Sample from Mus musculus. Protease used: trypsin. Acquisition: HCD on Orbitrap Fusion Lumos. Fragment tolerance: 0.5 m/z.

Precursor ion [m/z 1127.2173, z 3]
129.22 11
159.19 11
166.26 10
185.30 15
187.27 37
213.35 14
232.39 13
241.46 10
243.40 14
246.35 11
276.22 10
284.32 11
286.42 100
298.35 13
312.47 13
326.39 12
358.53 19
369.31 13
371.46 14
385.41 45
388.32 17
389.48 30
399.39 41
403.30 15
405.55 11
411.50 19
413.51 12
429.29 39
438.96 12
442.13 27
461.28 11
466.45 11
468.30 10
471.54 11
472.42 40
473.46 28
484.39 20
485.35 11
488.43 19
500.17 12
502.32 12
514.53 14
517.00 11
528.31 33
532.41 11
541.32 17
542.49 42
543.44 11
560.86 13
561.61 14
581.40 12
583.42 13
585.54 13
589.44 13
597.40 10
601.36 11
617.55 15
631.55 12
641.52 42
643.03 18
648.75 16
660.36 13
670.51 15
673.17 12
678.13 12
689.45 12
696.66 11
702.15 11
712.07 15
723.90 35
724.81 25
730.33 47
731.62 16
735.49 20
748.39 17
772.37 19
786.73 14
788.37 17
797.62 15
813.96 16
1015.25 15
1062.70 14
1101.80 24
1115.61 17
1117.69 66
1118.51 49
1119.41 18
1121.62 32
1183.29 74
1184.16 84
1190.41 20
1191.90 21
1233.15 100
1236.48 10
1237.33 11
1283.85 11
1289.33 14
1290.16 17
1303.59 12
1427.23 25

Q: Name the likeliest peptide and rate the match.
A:
* DAVLEDC[Carbamidomethyl]LVMPDSEIVFPLDMGVVGHVAHSK	99%

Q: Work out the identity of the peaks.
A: y1-H2O at 129.22, a2 at 159.19, b2 at 187.27, b3 at 286.42, b4 at 399.39, b5 at 528.31, y5 at 541.32, y11++ at 561.61, y7 at 735.49, y15++ at 797.62, y21++ at 1117.69, y22++ at 1183.29, y24++ at 1289.33

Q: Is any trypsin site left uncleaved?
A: It has none.